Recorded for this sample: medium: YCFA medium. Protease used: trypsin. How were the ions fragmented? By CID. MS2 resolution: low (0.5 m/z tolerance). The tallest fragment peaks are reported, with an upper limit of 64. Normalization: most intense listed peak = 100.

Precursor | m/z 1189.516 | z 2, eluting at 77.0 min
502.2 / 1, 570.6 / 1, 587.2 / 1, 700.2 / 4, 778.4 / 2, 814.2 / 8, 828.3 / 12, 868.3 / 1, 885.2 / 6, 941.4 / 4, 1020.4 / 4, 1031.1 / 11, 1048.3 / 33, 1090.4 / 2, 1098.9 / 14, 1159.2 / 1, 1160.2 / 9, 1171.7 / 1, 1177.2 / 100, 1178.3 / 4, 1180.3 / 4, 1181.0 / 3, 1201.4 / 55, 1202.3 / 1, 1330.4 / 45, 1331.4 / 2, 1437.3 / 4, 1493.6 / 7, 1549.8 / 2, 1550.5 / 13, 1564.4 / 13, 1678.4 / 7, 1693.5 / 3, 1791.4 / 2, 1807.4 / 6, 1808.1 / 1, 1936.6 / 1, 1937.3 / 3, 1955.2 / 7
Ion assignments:
mz,ion
587.2,y4
700.2,y5
814.2,b6
828.3,y6
885.2,b7
941.4,y7
1020.4,a8
1031.1,b8-NH3
1048.3,b8
1159.2,b9-H2O
1160.2,b9-NH3
1177.2,b9
1178.3,b9 13C
1180.3,parent-H2O++
1201.4,y9
1202.3,y9 13C
1330.4,y10
1331.4,y10 13C
1437.3,b11
1493.6,y11
1550.5,b12
1564.4,y12
1678.4,b13
1693.5,y13
Likeliest peptide: DYYENEAYEPYIQLYNQY
Certainty: 0.99
Modifications: none | Calculated monoisotopic mass: 2377.0063 Da | Share of listed intensity explained: 88% | Cleavages seen: 9 of 17 | Protein: Putative endopeptidase (SAMN02745229_03745, A0A1M6EM26) | Position in protein: 198-215 | Specificity: one end was not made by the enzyme